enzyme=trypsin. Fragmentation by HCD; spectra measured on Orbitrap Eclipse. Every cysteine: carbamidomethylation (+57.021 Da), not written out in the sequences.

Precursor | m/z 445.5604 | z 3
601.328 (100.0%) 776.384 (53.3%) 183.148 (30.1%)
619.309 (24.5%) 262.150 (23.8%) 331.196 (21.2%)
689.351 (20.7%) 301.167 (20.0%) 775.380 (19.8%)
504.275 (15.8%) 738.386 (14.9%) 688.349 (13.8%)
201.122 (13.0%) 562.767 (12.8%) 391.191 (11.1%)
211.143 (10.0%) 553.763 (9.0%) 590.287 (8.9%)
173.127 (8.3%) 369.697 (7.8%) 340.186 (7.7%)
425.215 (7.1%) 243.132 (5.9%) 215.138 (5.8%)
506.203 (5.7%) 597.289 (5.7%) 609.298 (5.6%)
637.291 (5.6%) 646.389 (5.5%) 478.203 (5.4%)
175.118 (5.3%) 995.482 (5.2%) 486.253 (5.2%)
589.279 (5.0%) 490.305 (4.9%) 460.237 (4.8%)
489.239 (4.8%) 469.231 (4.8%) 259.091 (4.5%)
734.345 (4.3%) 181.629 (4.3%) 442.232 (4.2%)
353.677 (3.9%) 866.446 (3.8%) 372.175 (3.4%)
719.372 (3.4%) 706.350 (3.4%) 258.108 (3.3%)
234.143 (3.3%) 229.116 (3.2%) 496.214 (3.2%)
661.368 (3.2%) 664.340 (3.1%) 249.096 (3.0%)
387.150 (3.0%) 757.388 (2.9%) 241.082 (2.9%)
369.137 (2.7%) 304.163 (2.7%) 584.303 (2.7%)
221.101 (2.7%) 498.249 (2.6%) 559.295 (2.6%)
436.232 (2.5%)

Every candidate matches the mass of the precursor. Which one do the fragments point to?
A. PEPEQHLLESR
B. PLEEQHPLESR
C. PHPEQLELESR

B, i.e. PLEEQHPLESR. Matched b and y ions: 5 for A, 18 for B and 6 for C.

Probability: 90%
Alternatives: PIEEQHPLESR (5%)
Peak annotations (first sequence): {"y5": 601.328, "a2": 183.148, "y10++": 619.309, "y2": 262.150, "y5++": 301.167, "y4": 504.275, "y6": 738.386, "y9++": 562.767, "y3": 391.191, "b2": 211.143, "y9-H2O++": 553.763, "y6++": 369.697, "b3": 340.186, "y7-NH3++": 425.215, "LE internal": 243.132, "LE-CO internal": 215.138, "b5": 597.289, "y1": 175.118, "y8": 995.482, "y8-H2O++": 489.239, "b4": 469.231, "EE internal": 259.091, "b6": 734.345, "y7": 866.446, "LEE internal": 372.175, "a6": 706.350, "EQ internal": 258.108, "EEQ internal": 387.150, "EE-H2O internal": 241.082, "EEQ-H2O internal": 369.137, "y5-NH3": 584.303, "y8++": 498.249}